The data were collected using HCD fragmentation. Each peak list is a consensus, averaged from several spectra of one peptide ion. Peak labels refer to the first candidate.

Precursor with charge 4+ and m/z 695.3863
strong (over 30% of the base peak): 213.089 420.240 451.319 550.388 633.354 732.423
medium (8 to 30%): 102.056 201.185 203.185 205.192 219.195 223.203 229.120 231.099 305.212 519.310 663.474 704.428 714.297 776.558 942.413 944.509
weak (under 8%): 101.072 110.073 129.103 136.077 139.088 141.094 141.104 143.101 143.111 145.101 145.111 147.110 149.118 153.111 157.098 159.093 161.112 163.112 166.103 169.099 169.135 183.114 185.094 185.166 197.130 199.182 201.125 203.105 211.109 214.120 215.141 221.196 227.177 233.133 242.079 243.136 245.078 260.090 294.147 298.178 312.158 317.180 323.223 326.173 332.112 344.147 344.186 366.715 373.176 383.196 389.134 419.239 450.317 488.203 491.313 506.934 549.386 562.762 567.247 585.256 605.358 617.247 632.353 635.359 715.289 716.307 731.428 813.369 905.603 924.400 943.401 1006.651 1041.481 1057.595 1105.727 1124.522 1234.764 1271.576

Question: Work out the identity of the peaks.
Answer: 451.319 [y1], 550.388 [y2], 663.474 [y3], 776.558 [y4], 905.603 [y5], 1006.651 [y6], 1105.727 [y7], 1234.764 [y8], 420.240 [b1], 519.310 [b2], 633.354 [b3], 732.423 [b4], 944.509 [b6], 1057.595 [b7], 491.313 [a2], 605.358 [a3], 704.428 [a4], 169.135 [int(VP-CO)], 183.114 [int(VT-H2O)], 185.094 [int(PD-CO)], 197.130 [int(VP)], 199.182 [int(IL-CO)], 201.125 [int(VT)], 203.105 [int(TE-CO)], 213.089 [int(PD)], 214.120 [int(VN)], 215.141 [int(EI-CO)], 227.177 [int(IL)], 229.120 [int(DI)], 231.099 [int(TE)], 242.079 [int(GSD-H2O)], 243.136 [int(EI)], 245.078 [int(DE)], 260.090 [int(GSD)], 312.158 [int(VPD)], 326.173 [int(PDI)], 332.112 [int(SDE)], 344.147 [int(DEV)], 344.186 [int(TEI)], 373.176 [int(DIGS)], 383.196 [int(PDIG)], 389.134 [int(GSDE)], 585.256 [int(PDIGSD)], 102.056 [immonium E], 305.212 [cleaved tag]

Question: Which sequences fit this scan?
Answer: (itraq8)-DVNVPDIGSDEVEVTEILVK(itraq8)
Probability correct: 0.99

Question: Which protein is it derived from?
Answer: Dihydrolipoyllysine-residue acetyltransferase component of pyruvate dehydrogenase complex (aceF, P06959), residues 107 to 126.

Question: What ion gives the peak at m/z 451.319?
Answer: The signal at m/z 451.319 is annotated y1: the last residue (K), charge 1+.

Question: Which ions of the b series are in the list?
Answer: b1, b2, b3, b4, b6 and b7.

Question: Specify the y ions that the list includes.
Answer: y1, y2, y3, y4, y5, y6, y7 and y8.